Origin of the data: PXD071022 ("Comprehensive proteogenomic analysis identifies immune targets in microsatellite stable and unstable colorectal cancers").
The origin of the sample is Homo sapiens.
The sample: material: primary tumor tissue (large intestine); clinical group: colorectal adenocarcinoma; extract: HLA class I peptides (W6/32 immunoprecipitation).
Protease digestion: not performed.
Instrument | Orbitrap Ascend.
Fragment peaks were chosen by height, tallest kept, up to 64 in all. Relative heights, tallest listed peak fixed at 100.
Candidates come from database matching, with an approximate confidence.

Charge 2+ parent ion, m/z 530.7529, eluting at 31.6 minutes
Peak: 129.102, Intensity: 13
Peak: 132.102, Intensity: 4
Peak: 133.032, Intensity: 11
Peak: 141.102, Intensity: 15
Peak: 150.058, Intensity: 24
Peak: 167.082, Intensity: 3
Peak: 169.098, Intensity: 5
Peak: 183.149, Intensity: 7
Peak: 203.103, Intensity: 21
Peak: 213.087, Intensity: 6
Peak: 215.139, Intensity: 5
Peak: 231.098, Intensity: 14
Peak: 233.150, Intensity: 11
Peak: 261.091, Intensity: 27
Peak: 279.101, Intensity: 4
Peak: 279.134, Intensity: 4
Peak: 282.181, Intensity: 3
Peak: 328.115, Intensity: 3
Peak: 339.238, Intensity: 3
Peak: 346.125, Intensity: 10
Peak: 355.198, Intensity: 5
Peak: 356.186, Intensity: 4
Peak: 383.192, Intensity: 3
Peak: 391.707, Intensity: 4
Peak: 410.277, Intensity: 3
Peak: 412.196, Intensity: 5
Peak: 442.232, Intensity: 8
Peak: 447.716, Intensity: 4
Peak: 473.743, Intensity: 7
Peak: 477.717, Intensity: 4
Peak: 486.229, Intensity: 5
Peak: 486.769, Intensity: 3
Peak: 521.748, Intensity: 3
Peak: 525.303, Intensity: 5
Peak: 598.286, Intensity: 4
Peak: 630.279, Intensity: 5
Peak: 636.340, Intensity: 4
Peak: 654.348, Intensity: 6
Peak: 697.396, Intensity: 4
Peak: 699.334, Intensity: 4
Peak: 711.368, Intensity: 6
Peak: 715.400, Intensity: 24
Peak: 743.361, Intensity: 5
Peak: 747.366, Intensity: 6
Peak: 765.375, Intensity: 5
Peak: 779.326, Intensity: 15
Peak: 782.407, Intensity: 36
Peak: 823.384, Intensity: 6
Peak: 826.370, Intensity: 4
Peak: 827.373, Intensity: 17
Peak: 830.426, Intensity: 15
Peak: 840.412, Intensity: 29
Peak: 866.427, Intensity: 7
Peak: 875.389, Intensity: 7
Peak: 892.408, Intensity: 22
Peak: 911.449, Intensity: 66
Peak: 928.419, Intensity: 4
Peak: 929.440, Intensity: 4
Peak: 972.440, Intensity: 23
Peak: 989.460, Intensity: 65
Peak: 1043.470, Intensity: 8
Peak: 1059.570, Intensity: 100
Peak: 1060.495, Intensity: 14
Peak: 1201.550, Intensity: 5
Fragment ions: 911.449 is b8; 989.460 is y8; 782.407 is b7; 261.091 is y2-H2O; 150.058 is y1; 972.440 is y8-NH3; 892.408 is y7; 779.326 is y6; 141.102 is a2; 1060.495 is precursor; 875.389 is y7-NH3; 654.348 is b6; 711.368 is internal PLKDEQ; 765.375 is b7-NH3; 525.303 is b5; 169.098 is b2; 486.229 is y8-H2O²⁺; 447.716 is b8-NH3²⁺; 391.707 is b7²⁺; 279.101 is y2; 636.340 is b6-H2O; 282.181 is b3; 339.238 is internal PLK; 521.748 is precursor-H2O²⁺; 410.277 is b4; 383.192 is b7-NH3²⁺
Proposed peptide: APLKDEQEM
Conf.: very high
Modified residues: none | Chemical formula: C44H73N11O17S | Calculated monoisotopic mass: 1059.4907 Da | Precursor mass error: +0.6 ppm | Intensity explained: 49% | Cleavages seen: 8 of 8 | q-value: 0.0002 | Protein's organism: Homo sapiens | Neutral mass: 1059.491 Da | Stretches of unproven order: none